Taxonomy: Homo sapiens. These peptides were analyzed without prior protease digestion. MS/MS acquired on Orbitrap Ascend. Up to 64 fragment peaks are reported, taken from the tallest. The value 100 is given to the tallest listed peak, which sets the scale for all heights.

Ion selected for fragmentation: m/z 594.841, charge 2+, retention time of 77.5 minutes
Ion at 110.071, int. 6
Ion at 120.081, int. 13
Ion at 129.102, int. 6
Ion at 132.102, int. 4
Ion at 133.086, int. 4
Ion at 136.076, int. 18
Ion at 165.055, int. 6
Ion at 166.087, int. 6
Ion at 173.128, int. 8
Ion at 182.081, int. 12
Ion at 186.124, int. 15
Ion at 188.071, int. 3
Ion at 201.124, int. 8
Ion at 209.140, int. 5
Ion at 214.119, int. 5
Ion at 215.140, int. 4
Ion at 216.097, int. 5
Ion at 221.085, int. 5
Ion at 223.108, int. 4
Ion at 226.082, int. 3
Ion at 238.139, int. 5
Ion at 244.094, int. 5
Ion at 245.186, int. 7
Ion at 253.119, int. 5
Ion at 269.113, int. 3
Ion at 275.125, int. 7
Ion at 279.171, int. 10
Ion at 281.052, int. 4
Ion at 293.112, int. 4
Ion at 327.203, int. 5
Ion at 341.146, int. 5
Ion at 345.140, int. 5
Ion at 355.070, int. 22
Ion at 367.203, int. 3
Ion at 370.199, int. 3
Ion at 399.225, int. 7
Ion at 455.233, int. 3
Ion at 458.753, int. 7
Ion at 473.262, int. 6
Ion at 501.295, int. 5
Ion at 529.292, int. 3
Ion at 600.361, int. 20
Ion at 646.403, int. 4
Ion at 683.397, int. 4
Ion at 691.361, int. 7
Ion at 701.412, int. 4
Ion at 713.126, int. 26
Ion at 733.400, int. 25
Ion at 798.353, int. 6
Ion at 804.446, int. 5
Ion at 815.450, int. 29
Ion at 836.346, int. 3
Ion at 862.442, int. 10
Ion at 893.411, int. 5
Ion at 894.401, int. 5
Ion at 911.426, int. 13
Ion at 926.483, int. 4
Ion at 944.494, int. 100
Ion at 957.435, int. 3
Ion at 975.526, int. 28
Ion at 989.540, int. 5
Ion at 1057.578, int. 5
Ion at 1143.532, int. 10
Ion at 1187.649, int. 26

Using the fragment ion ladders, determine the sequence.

With a charge of 2+, the precursor at m/z 594.841 amounts to 1187.667 Da as a neutral molecule.

b series, N-terminal residue first, counted from a proton (1.007):
b2 275.125: +274.118 = perhaps H + H
b4 501.295: +226.170 = perhaps L/I + L/I
b5 600.361: +99.066 = V
b6 701.412: +101.051 = T
b7 815.450: +114.038 = N
b8 944.494: +129.044 = E
b9 1057.578: +113.084 = L/I
How far from the last b ion to MH+ minus water? 113.09 = L/I

Putting the steps together: [274.118 Da][226.170 Da]VTNELL. This is not a full sequence. Leu and Ile weigh the same, so both are written L.

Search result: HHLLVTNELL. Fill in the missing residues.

274.118: HH, 274.118 by calculation
226.170: LL, 226.168 by calculation
Peptide mass: 1187.666 Da (calculated).

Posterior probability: 0.99
Peak labels:
y1: 132.102
y2: 245.186
b2: 275.125
b4: 501.295
b5: 600.361
b6: 701.412
b7: 815.450
b8: 944.494
b9: 1057.578
b9²⁺: 529.292
b3-H2O: 370.199
b6-H2O: 683.397
b7-H2O²⁺: 399.225
b8-H2O: 926.483
int TNE: 345.140
imm. H: 110.071